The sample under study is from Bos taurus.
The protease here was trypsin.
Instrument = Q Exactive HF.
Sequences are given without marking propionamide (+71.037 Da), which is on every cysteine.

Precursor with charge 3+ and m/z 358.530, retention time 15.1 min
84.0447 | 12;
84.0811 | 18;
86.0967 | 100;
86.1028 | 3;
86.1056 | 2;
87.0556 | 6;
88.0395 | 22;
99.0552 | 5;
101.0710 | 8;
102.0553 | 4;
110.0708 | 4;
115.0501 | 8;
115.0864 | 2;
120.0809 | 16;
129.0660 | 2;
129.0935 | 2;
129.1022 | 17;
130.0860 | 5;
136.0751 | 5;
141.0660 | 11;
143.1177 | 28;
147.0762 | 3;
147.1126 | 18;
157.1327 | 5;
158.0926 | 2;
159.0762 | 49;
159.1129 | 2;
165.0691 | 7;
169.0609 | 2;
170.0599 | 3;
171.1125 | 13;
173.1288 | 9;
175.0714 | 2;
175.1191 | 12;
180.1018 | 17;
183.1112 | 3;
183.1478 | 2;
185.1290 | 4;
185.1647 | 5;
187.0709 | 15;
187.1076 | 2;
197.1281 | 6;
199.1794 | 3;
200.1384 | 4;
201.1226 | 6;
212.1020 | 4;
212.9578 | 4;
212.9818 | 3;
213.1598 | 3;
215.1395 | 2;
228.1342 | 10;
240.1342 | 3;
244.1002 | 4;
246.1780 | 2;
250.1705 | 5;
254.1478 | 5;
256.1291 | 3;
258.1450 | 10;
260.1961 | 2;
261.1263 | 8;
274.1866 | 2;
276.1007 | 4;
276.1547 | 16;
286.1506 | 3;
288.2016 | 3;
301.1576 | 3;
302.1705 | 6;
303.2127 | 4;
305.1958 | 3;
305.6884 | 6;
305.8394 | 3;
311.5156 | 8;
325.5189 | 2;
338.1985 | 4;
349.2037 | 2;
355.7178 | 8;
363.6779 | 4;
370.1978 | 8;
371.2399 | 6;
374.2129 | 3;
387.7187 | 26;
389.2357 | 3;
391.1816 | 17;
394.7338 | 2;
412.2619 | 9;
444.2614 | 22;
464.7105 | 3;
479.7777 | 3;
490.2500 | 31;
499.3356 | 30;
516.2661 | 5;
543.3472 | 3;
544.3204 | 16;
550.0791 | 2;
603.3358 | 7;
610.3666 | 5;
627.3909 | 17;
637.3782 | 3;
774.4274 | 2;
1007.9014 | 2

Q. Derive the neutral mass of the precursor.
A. The m/z less the proton mass (1.00728), all multiplied by 3, is 1072.568 Da.

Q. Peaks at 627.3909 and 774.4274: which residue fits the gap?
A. Between the peaks lies a gap of 147.0365, matching methionine (M) with oxidation, for which the residue mass is 147.0354.

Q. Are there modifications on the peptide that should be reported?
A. Yes, this peptide has oxidation on M4.

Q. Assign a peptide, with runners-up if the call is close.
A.
#1 DALM[Oxidation]QPVRK: 0.99

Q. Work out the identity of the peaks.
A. 86.0967 immonium L/I; 159.0762 a2; 499.3356 y4; 387.7187 y6++; 88.0395 a1; 444.2614 y7++; 84.0811 immonium K-NH3; 147.1126 y1; 129.1022 y1-H2O; 627.3909 y5; 187.0709 b2; 84.0447 immonium Q-NH3; 412.2619 y7-CH4SO++; 101.0710 immonium Q; 355.7178 y6-CH4SO++; 305.6884 y5-NH3++; 130.0860 y1-NH3; 610.3666 y5-NH3; 250.1705 y4++; 303.2127 y2; 479.7777 y8++; 169.0609 b2-H2O; 774.4274 y6

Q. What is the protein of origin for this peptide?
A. Vacuolar protein sorting-associated protein 4B (VPS4B, Q0VD48), residues 347 to 355.

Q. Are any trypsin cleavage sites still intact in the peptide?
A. n = 1; after R8.

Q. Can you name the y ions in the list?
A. y1, y2, y4, y5, y6, y7 and y8.

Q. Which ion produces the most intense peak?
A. The ion at m/z 86.0967 is immonium L/I, corresponding to the immonium ion of leucine or isoleucine.